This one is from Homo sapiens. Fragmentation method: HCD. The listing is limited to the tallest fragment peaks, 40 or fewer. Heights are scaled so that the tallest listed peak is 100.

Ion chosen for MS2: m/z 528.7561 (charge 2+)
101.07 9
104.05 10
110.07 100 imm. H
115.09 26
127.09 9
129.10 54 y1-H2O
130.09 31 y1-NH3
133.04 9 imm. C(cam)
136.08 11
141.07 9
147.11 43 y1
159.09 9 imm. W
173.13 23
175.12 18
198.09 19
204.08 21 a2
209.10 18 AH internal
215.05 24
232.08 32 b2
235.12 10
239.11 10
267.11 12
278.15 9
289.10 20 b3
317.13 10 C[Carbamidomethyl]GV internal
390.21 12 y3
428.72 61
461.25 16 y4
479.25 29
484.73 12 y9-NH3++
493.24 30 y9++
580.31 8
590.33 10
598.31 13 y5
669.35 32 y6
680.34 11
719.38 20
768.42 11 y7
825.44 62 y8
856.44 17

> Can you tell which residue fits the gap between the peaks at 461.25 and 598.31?
Between the peaks lies a gap of 137.06, matching histidine (H), for which the residue mass is 137.06.

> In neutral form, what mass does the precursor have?
In daltons, 1055.498, from (m/z − 1.00728) × 2.

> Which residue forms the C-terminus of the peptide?
Residue: lysine (K).

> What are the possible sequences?
AC[Carbamidomethyl]GVAHAGWK 99%

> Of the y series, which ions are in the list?
y1, y3, y4, y5, y6, y7, y8 and y9.

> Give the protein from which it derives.
Purine nucleoside phosphorylase LACC1 (LACC1, Q8IV20), residues 296 to 305.

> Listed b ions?
b2 and b3.